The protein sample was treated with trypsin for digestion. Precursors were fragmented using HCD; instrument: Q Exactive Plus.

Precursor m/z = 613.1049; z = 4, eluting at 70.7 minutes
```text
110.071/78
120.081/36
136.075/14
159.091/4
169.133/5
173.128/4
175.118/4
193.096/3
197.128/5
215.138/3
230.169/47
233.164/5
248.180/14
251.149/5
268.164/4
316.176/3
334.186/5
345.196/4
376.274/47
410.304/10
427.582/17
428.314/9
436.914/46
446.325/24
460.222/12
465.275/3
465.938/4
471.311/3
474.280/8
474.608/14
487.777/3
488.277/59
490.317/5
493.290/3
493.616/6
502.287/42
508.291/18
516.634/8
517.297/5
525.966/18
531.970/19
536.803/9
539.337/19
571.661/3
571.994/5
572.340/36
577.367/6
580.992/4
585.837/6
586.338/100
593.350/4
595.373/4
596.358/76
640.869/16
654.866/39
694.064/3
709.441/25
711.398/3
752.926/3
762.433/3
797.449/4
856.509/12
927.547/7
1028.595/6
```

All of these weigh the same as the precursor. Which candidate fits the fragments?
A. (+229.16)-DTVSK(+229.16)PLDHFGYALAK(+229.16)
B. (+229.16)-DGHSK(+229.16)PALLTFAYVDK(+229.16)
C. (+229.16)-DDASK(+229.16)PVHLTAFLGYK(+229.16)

C fits best. Matching the b and y ions to the spectrum gives 2 for A, 4 for B and 19 for C.

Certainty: firm, 99%
Peak identities:
110.07 → immonium H
120.08 → immonium F
136.08 → immonium Y
169.13 → int. PV-CO
197.13 → int. PV
215.14 → int. LT
230.17 → intact tag
251.15 → int. HL
334.19 → int. PVH
345.20 → b1
376.27 → y1
436.91 → b8+++
460.22 → b2
474.61 → b9+++
488.28 → b5++
508.29 → b10+++
531.97 → b11+++
536.80 → b6++
539.34 → y2
580.99 → b12+++
586.34 → b7++
596.36 → y3
654.87 → b8++
709.44 → y4
752.93 → b10-H2O++
797.45 → b11++
856.51 → y5
927.55 → y6
1028.60 → y7